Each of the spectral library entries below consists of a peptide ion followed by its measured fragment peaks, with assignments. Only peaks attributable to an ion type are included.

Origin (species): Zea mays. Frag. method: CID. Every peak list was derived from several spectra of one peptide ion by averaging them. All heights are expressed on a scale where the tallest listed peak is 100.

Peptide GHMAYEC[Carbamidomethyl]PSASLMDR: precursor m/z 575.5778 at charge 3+
876.41(100) <y8>
689.26(96) <b6>
621.29(89) <y5>
692.33(83) <y6>
779.36(70) <y7>
849.29(61) <b7>
438.71(35) <y8(2+)>
560.22(34) <b5>
534.26(30) <y4>
858.40(14) <y8-18>
532.23(12) <a5>
821.29(11) <a7>
326.12(9) <b3>
Confidence: 0.99